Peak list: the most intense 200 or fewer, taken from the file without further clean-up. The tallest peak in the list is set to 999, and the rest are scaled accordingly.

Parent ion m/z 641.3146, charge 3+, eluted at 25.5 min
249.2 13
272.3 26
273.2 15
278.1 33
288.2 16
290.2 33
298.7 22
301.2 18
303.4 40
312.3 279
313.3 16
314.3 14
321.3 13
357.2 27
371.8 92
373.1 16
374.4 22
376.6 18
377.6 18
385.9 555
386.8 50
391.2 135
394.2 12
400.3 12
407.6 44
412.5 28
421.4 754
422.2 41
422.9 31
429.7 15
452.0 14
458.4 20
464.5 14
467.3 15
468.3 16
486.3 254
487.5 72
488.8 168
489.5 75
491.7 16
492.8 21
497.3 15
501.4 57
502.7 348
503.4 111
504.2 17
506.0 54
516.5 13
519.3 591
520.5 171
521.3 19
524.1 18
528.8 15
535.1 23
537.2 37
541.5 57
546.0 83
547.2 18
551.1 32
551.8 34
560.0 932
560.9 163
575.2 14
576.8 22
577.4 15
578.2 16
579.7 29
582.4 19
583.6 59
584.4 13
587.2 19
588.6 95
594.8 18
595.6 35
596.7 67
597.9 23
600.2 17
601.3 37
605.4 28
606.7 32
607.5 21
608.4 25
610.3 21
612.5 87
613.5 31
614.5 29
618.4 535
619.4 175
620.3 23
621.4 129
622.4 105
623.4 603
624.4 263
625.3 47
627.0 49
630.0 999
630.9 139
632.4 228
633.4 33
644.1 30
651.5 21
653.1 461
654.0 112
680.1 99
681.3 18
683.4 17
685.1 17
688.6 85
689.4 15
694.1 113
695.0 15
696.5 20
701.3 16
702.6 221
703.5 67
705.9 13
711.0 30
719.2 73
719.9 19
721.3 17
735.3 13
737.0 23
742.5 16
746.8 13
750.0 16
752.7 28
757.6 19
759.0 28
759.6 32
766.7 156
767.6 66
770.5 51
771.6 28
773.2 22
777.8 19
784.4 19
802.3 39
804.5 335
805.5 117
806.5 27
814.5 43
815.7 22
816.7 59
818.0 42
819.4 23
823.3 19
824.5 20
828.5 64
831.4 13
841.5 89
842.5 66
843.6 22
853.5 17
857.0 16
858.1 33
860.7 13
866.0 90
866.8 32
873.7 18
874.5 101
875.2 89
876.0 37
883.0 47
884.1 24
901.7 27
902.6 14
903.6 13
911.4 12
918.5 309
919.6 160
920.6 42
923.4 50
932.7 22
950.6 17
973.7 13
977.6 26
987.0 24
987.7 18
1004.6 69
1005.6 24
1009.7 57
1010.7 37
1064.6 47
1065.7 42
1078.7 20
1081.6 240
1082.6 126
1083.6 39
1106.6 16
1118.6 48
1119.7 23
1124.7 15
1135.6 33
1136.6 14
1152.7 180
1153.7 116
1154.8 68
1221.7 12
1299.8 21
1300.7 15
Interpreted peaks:
ion	m/z
y2	290.2
b5 2+	312.3
b3	357.2
b6 2+	385.9
y3	391.2
b7 2+	421.4
b4	486.3
b4 isotope	487.5
y4-H2O	501.4
b8 2+	502.7
y4	519.3
b9 2+	560.0
b5-H2O	605.4
y5	618.4
y5 isotope	619.4
b5	623.4
b5 isotope	624.4
b10 2+	653.1
b11 2+	702.6
b12 2+	766.7
b6	770.5
b6 isotope	771.6
y6	804.5
y6 isotope	805.5
b7	841.5
b14 2+ or y14-H2O 2+	874.5
y7	918.5
y7 isotope	919.6
b8	1004.6
b8 isotope	1005.6
y8	1081.6
y8 isotope	1082.6
b9	1118.6
b9 isotope	1119.7
y9	1152.7
y9 isotope	1153.7
Assignment: RTVEHFAYNWVQTDR, probability 0.99
Modifications: none
Molecular formula: C86H124N26O25
Matched intensity: 55%
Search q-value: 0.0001
Protein match: Mitochondrial ribosomal protein S18 (Tb10.6k15.3900, Q38AS2)
Residues: 203-217
Observed mass: 1920.922 Da

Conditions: The sample was taken from Trypanosoma brucei brucei TREU927. Conditions of this sample: strain: TREU927; material: affinity-purified mitoribosomal small subunit assembly intermediate. Digested with trypsin. The data come from LTQ Orbitrap Elite. Expect fragment mass errors of up to 0.5 m/z.